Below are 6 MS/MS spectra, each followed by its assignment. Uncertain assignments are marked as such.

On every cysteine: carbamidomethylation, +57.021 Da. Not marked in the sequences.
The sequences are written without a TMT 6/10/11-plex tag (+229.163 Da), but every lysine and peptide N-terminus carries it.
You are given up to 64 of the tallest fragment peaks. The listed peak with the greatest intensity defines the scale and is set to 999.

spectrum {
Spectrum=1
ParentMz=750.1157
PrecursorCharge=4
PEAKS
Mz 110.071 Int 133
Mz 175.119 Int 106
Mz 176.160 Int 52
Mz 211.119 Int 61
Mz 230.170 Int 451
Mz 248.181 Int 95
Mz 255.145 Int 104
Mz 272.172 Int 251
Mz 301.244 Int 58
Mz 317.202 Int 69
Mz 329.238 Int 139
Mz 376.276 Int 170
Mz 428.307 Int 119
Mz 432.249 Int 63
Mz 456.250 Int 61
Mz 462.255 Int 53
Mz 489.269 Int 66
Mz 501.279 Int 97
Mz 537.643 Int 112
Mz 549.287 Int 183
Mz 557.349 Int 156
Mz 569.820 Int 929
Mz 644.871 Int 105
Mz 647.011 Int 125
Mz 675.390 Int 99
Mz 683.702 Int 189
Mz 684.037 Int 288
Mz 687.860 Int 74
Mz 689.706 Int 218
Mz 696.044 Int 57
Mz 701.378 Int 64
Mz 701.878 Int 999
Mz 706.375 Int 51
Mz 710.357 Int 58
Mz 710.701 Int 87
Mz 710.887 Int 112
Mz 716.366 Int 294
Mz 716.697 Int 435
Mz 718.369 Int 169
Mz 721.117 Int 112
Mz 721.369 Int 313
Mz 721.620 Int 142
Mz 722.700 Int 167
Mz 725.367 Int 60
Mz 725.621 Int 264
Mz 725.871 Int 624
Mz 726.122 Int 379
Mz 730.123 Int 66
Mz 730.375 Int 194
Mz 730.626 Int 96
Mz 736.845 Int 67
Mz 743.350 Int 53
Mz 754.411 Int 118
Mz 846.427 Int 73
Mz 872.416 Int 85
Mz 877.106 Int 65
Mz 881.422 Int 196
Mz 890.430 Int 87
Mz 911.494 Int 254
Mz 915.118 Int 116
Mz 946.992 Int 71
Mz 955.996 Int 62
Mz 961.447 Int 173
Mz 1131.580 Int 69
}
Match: VVECEDGSS[Phospho]DKDARPALETQPR
Confidence: 0.50
Lower-ranked matches: VVECEDGS[Phospho]SDKDARPALETQPR, 0.50
Localization is not certain.
Marked peaks, assuming the first: 175.119 y(1), 272.172 y(2), 501.279 y(4), 911.494 y(8), 456.250 y(8)^2+, 569.820 y(10)^2+, 537.643 y(12)^3+, 329.238 b(1), 428.307 b(2), 557.349 b(3), 846.427 b(5), 961.447 b(6), 255.145 y(2)-NH3, 881.422 b(12)-H3PO4^2+, 301.244 a(1), 725.621 prec-H3PO4^4+, 230.170 tag ion, 725.871 prec-H3PO4^4+ 13C, 726.122 prec-H3PO4^4+ 13C2

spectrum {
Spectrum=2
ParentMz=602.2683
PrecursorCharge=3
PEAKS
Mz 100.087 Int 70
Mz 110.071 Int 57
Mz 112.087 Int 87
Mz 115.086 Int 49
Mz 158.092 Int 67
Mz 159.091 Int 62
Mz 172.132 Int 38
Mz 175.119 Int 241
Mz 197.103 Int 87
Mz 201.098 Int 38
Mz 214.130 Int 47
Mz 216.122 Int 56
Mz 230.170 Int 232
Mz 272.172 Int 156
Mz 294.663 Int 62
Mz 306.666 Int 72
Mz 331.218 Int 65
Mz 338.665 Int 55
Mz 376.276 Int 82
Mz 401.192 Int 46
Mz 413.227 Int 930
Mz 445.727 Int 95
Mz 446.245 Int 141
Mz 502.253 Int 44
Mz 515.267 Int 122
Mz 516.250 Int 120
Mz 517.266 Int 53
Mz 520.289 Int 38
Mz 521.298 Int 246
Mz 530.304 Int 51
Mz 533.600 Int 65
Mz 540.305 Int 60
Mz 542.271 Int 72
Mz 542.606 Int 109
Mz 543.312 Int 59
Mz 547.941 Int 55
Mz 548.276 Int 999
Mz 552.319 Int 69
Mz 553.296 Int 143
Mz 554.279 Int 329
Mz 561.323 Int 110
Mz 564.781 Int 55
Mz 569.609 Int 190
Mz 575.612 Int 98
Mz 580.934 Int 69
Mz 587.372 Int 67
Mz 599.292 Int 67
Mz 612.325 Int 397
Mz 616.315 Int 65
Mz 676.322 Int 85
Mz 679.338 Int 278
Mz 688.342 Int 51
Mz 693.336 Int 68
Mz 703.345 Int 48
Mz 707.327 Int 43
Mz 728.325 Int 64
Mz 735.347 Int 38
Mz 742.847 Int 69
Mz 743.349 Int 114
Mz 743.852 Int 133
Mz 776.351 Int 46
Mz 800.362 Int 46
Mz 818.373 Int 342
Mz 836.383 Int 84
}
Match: TDS[Phospho]TSDGRPAWM[Oxidation]R
Confidence: 0.70
Lower-ranked matches: TDSTS[Phospho]DGRPAWM[Oxidation]R, 0.20; TDST[Phospho]SDGRPAWM[Oxidation]R, 0.05
Localization is not certain.
Marked peaks, assuming the first: 175.119 y(1), 676.322 y(5), 338.665 y(5)^2+, 331.218 b(1), 446.245 b(2), 158.092 y(1)-NH3, 612.325 y(5)-CH4SO, 306.666 y(5)-CH4SO^2+, 515.267 b(3)-H3PO4, 616.315 b(4)-H3PO4, 703.345 b(5)-H3PO4, 818.373 b(6)-H3PO4, 516.250 b(8)-H3PO4^2+, 564.781 b(9)-H3PO4^2+, 693.336 b(11)-H3PO4^2+, 569.609 prec-H3PO4^3+, 580.934 prec-CH4SO^3+, 112.087 Imm-R-NH3, 159.091 Imm-W, 230.170 tag ion

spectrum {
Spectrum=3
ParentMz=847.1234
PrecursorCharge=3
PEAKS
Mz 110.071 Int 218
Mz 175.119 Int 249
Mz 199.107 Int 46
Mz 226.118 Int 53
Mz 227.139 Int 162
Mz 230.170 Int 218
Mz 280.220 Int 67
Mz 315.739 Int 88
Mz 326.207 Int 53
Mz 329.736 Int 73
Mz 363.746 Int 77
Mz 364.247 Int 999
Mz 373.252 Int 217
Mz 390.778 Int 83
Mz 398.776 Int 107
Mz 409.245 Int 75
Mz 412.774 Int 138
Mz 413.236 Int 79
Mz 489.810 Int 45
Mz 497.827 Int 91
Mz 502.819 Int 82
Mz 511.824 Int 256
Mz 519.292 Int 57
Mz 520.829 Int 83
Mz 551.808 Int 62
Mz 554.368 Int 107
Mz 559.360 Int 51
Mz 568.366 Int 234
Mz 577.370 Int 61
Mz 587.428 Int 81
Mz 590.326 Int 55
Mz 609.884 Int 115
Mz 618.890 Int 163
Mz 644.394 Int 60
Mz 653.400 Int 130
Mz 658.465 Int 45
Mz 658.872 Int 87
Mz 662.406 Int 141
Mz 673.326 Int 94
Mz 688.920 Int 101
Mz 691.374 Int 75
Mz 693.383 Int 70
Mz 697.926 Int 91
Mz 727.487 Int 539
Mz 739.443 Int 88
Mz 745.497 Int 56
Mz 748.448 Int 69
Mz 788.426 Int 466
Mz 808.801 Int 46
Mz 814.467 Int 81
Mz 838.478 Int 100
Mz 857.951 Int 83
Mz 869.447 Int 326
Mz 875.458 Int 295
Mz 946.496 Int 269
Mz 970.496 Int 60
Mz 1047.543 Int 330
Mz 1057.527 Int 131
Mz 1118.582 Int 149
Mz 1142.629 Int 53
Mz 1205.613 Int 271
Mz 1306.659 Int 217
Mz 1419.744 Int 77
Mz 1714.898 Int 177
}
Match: KAS[Phospho]PPTLTSATASPTATATAR
Confidence: 0.99
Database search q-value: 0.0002
Order taken from the database: P4-T6, T17-A20
Marked peaks: 175.119 y(1), 519.292 y(5), 590.326 y(6), 691.374 y(7), 788.426 y(8), 875.458 y(9), 946.496 y(10), 1047.543 y(11), 1118.582 y(12), 1205.613 y(13), 1306.659 y(14), 1419.744 y(15), 1714.898 y(18), 857.951 y(18)^2+, 587.428 b(1), 658.465 b(2), 329.736 b(2)^2+, 413.236 b(3)^2+, 727.487 b(3)-H3PO4, 364.247 b(3)-H3PO4^2+, 412.774 b(4)-H3PO4^2+, 511.824 b(6)-H3PO4^2+, 551.808 b(6)-H2O^2+, 568.366 b(7)-H3PO4^2+, 618.890 b(8)-H3PO4^2+, 658.872 b(8)-H2O^2+, 662.406 b(9)-H3PO4^2+, 697.926 b(10)-H3PO4^2+, 748.448 b(11)-H3PO4^2+, 814.467 prec-H3PO4^3+, 199.107 internal-PT, 409.245 internal-PPTL, 230.170 tag ion

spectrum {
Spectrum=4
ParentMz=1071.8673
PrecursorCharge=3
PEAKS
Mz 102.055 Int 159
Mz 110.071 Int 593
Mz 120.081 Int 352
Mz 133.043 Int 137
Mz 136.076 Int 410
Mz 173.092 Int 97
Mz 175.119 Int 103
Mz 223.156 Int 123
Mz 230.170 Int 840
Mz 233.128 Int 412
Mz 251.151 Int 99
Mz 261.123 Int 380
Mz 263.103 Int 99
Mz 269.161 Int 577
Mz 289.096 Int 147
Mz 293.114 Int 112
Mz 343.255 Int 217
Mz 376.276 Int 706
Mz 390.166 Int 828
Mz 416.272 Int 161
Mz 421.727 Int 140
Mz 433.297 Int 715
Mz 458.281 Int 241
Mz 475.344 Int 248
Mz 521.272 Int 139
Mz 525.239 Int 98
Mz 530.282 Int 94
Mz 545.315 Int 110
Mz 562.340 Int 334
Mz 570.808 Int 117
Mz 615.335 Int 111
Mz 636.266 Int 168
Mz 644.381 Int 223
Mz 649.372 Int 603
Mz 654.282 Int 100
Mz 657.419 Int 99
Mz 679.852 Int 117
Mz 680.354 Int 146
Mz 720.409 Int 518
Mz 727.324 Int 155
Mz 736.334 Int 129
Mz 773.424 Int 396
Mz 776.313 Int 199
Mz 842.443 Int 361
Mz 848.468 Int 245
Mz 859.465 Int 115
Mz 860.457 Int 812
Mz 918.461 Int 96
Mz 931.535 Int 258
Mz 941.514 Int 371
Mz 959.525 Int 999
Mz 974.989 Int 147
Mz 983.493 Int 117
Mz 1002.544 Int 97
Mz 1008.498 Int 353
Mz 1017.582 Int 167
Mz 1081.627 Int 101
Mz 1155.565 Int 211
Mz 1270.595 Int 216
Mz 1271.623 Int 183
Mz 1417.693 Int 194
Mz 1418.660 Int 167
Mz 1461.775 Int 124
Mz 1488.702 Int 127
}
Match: LDSVESVLPYEYTAFDFCQASEGK
Confidence: 0.99
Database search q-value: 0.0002
Order taken from the database: L8-E11, Y12-T13, A14-F15
Marked peaks: 376.276 y(1), 433.297 y(2), 562.340 y(3), 649.372 y(4), 720.409 y(5), 848.468 y(6), 1008.498 y(7), 1155.565 y(8), 1270.595 y(9), 1488.702 y(11), 343.255 b(1), 458.281 b(2), 545.315 b(3), 644.381 b(4), 773.424 b(5), 860.457 b(6), 959.525 b(7), 1461.775 b(11), 416.272 y(2)-NH3, 736.334 y(11)-NH3^2+, 842.443 b(6)-H2O, 941.514 b(7)-H2O, 931.535 a(7), 173.092 internal-TA, 233.128 internal-PY-CO, 261.123 internal-PY, 263.103 internal-FD, 289.096 internal-CQ, 293.114 internal-YE, 390.166 internal-PYE, 654.282 internal-PYEYT, 102.055 Imm-E, 120.081 Imm-F, 133.043 Imm-C(cam), 136.076 Imm-Y, 230.170 tag ion

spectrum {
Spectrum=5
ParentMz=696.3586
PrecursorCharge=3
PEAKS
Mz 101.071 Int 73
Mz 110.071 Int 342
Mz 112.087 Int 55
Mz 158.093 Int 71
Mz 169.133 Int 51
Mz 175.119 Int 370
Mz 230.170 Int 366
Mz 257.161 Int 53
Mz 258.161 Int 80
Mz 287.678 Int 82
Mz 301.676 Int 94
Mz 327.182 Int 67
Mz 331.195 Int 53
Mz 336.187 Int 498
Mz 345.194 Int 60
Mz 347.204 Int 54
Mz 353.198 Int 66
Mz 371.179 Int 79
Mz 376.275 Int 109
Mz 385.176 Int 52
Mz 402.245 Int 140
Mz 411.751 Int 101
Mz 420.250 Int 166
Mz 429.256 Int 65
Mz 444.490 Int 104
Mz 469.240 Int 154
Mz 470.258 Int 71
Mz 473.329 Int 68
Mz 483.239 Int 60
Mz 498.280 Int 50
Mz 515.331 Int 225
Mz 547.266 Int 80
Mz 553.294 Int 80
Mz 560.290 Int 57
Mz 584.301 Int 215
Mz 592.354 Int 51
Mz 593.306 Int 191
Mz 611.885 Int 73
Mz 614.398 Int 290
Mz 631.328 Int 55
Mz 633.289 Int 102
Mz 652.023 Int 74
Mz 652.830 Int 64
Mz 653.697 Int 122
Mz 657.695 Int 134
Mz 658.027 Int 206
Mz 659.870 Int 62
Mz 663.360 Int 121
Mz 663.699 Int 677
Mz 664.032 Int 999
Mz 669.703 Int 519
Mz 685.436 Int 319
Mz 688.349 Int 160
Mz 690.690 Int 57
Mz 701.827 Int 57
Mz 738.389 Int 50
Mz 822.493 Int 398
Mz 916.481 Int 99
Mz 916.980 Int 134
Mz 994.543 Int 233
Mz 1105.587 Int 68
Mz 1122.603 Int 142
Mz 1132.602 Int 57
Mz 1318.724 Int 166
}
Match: ERSS[Phospho]PVQGDHAVLGAVR
Confidence: 0.98
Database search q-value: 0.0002
Order taken from the database: E1-R2, P5-V6, G8-D9, G14-V16
Marked peaks: 175.119 y(1), 402.245 y(4), 515.331 y(5), 614.398 y(6), 685.436 y(7), 822.493 y(8), 411.751 y(8)^2+, 994.543 y(10), 1122.603 y(11), 1318.724 y(13), 659.870 y(13)^2+, 258.161 b(2)^2+, 301.676 b(3)^2+, 385.176 b(4)^2+, 483.239 b(6)^2+, 547.266 b(7)^2+, 633.289 b(9)^2+, 158.093 y(1)-NH3, 257.161 y(2)-NH3, 553.294 y(11)-NH3^2+, 336.187 b(4)-H3PO4^2+, 584.301 b(9)-H3PO4^2+, 652.830 b(10)-H3PO4^2+, 688.349 b(11)-H3PO4^2+, 663.699 prec-H3PO4^3+, 101.071 Imm-Q, 110.071 Imm-H, 112.087 Imm-R-NH3, 230.170 tag ion, 664.032 prec-H3PO4^3+ 13C

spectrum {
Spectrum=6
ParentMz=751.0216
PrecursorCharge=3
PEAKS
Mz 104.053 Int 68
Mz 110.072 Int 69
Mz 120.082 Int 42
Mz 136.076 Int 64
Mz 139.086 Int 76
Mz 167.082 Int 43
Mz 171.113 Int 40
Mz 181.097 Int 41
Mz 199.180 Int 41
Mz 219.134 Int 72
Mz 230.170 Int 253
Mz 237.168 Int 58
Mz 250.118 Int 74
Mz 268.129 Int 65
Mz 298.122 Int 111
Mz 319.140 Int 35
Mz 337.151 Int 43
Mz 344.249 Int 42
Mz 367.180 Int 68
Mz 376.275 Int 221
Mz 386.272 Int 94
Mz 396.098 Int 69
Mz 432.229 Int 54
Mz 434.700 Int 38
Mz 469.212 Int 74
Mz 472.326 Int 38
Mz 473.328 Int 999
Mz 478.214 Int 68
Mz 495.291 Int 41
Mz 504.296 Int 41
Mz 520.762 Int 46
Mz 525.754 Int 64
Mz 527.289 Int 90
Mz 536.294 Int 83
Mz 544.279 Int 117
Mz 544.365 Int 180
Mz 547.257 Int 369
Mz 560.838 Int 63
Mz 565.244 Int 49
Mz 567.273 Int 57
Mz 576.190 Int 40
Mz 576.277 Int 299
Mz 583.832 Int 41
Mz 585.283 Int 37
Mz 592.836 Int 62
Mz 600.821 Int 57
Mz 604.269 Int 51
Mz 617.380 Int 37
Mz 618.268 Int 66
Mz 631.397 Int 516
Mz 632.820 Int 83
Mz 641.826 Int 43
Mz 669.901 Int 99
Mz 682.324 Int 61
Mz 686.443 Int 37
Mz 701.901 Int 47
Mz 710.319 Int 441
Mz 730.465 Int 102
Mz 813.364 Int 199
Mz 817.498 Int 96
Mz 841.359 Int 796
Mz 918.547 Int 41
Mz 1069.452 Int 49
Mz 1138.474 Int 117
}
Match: SDDYMPMS[Phospho]PTSVSAPK
Confidence: 0.99
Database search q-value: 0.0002
Order taken from the database: S1-D2, P6-M7, S8-P9
Marked peaks: 376.275 y(1), 473.328 y(2), 237.168 y(2)^2+, 544.365 y(3), 631.397 y(4), 730.465 y(5), 817.498 y(6), 918.547 y(7), 432.229 b(2), 547.257 b(3), 710.319 b(4), 841.359 b(5), 1069.452 b(7), 1138.474 b(8)-H3PO4, 682.324 a(4), 813.364 a(5), 396.098 internal-PMS[Phospho], 104.053 Imm-M, 136.076 Imm-Y, 230.170 tag ion

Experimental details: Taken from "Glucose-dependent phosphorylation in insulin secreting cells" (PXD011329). Organism: Rattus norvegicus. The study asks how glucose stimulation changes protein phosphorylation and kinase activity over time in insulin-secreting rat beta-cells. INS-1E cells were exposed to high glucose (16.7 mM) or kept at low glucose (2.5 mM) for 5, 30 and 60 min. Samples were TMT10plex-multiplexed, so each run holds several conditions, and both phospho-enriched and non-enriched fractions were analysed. Digest: trypsin. Spectra were acquired on LTQ Orbitrap Elite.